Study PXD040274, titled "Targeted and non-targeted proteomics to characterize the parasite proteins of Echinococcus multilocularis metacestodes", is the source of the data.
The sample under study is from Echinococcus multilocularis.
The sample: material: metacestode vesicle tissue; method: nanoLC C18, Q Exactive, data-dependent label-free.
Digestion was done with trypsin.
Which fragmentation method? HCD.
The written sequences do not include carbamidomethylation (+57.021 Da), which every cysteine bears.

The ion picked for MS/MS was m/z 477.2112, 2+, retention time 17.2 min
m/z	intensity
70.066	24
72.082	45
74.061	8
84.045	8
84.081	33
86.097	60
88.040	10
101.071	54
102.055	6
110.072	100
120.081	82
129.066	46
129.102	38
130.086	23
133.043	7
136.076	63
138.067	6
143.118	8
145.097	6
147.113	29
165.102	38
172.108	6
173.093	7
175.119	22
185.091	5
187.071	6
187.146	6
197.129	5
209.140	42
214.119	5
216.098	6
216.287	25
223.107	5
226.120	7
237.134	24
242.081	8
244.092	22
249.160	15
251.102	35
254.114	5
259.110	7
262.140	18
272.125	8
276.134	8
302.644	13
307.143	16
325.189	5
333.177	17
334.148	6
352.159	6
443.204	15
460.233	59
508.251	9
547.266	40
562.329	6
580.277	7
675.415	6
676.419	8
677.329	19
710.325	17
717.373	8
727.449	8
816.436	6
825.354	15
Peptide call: GADYSPGMR [near certain, 99%]
Formula: C39H60N12O14S; Precursor error: +0.6 ppm; Intensity explained: 31%
Fragment assignments:
70.066	24	P immonium
72.082	45	n/a
74.061	8	n/a
84.045	8	n/a
84.081	33	n/a
86.097	60	n/a
88.040	10	D immonium
101.071	54	a2
102.055	6	n/a
110.072	100	n/a
120.081	82	n/a
129.066	46	b2
129.102	38	n/a
130.086	23	n/a
133.043	7	n/a
136.076	63	Y immonium
138.067	6	n/a
143.118	8	n/a
145.097	6	n/a
147.113	29	n/a
165.102	38	n/a
172.108	6	n/a
173.093	7	n/a
175.119	22	y1
185.091	5	n/a
187.071	6	n/a
187.146	6	n/a
197.129	5	n/a
209.140	42	n/a
214.119	5	n/a
216.098	6	a3
216.287	25	n/a
223.107	5	n/a
226.120	7	n/a
237.134	24	n/a
242.081	8	n/a
244.092	22	b3
249.160	15	n/a
251.102	35	n/a
254.114	5	n/a
259.110	7	n/a
262.140	18	n/a
272.125	8	n/a
276.134	8	n/a
302.644	13	n/a
307.143	16	n/a
325.189	5	n/a
333.177	17	n/a
334.148	6	n/a
352.159	6	n/a
443.204	15	y4-NH3
460.233	59	y4
508.251	9	n/a
547.266	40	y5
562.329	6	n/a
580.277	7	n/a
675.415	6	n/a
676.419	8	n/a
677.329	19	n/a
710.325	17	y6
717.373	8	n/a
727.449	8	n/a
816.436	6	n/a
825.354	15	y7
Probably co-isolated: HVDVGIADK (2+), giving y1 147.11, b2 237.13, y2 262.14, y3 333.18, b3 352.16, b5 508.25, y7 717.37